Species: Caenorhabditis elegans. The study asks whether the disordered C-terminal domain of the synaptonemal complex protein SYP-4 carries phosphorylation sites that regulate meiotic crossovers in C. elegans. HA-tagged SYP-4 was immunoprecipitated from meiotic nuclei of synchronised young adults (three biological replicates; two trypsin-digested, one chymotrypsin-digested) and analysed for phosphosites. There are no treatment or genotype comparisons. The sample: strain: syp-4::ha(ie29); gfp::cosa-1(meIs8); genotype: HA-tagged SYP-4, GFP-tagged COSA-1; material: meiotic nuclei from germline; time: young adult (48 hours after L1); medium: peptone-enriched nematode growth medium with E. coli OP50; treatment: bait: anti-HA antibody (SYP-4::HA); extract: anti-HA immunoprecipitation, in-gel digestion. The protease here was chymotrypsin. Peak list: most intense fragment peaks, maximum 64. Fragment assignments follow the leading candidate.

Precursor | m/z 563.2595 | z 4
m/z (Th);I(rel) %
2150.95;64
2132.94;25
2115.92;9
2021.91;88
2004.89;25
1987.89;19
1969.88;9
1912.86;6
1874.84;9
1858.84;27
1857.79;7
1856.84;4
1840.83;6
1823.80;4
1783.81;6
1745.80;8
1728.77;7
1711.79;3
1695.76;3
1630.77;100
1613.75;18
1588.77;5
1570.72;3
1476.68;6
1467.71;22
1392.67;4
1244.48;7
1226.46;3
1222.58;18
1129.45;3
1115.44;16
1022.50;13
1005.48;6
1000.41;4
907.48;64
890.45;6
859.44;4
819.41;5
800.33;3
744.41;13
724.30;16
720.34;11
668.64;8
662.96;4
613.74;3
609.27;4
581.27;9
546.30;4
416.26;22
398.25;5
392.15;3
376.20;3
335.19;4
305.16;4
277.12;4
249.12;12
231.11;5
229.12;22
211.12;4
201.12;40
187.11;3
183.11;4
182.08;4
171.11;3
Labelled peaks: {"y1 +Y": 182.08, "y5": 581.27, "y8 +AVR": 907.48, "y9 +D": 1022.50, "y11 +AE": 1222.58, "y14 +HRD": 1630.77, "y15 +D": 1745.80, "y16 +E": 1874.84, "y17 +F": 2021.91, "y18 +E": 2150.95, "b2 +VE": 229.12, "y6-NH3": 720.34, "y7-NH3": 819.41, "y8-NH3": 890.45, "y9-NH3": 1005.48, "y13-NH3": 1476.68, "y14-NH3": 1613.75, "y15-NH3": 1728.77, "y16-H2O": 1856.84, "y17-NH3": 2004.89, "y18-H2O": 2132.94, "a2": 201.12, "int AV": 171.11, "int EF-CO": 249.12, "int EF": 277.12, "int FED": 392.15, "int AVRA": 398.25}
Suggested sequence: VEFEDHRDAEDAVRARDGY (99%)
Mods: none; Formula: C94H140N30O35; Monoisotopic mass: 2249.0097 Da; Cleavages seen: 10 of 18; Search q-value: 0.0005; Source protein: Probable splicing factor, arginine/serine-rich 3 (rsp-3, Q9NEW6); Residues: 51-69